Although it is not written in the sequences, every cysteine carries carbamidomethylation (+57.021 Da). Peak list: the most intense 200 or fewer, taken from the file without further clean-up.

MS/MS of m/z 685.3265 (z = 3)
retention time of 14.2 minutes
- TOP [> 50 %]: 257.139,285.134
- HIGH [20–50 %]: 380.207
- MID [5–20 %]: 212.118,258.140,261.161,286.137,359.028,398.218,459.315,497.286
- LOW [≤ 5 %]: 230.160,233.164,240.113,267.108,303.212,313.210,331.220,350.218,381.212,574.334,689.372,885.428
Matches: {"HFLVHETQEEDDDRRK": "90%"}
Mods: none; Molecular formula: C86H132N28O31; Theoretical neutral mass: 2052.9613 Da; Precursor mass error: -1.8 ppm; Measured neutral mass: 2052.958 Da; Stretches of unproven order: H1-F2, H5-D11, R15-K16
Fragment matches:
230.160 y3++
233.164 int. FL-CO
257.139 a2
258.140 a2 M+1
261.161 int. FL
267.108 int. HE
285.134 b2
286.137 b2 M+1
303.212 y2
313.210 int. RR
350.218 int. LVH
380.207 b3-H2O
381.212 b3-H2O M+1
398.218 b3
459.315 y3
497.286 b4
574.334 y4
689.372 y5
885.428 y14++

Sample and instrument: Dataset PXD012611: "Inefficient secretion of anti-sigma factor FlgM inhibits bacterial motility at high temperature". Source species: Escherichia coli. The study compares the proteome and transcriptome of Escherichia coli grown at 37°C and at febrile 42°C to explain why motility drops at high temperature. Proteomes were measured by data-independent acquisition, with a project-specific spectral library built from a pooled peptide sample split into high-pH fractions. Conditions of this sample: run type: fraction series; material: cells; pool: peptides of all growth temperatures (37°C and 42°C); extract: high pH reversed-phase peptide fraction. For digestion, trypsin was used. The instrument in this experiment was Q Exactive.